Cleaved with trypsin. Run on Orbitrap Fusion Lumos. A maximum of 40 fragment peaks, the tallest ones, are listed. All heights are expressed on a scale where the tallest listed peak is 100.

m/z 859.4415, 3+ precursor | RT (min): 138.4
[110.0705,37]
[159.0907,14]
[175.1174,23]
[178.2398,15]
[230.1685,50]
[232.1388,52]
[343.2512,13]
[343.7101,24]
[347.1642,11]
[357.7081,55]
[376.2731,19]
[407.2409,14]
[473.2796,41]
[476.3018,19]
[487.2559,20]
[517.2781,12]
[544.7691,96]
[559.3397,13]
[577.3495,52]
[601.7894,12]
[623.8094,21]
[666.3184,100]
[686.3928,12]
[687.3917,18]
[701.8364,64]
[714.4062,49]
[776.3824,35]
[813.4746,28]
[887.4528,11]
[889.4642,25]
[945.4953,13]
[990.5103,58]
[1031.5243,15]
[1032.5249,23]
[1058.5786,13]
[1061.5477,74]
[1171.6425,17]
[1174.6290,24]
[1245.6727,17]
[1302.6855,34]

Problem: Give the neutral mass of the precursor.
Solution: It comes to 2575.303 Da, via (m/z − 1.00728) × 3.

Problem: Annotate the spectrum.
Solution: immonium H 110.0705, immonium W 159.0907, y1 175.1174, intact tag 230.1685, b4²⁺ 357.7081, b5²⁺ 407.2409, y4 473.2796, b2 476.3018, b6²⁺ 487.2559, b7²⁺ 544.7691, b3-H2O 559.3397, b3 577.3495, b9²⁺ 666.3184, b10²⁺ 701.8364, b4 714.4062, y7 776.3824, b5 813.4746, y8 889.4642, y9 990.5103, y10 1061.5477, y11 1174.6290, y12 1245.6727, y13 1302.6855

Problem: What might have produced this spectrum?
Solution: (tmt)-FVTHVC(cam)DWGALATLSTDQAVR (confident, 99%)

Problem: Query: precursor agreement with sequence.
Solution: The error is -1.1 ppm, given a calculated m/z of 859.4425.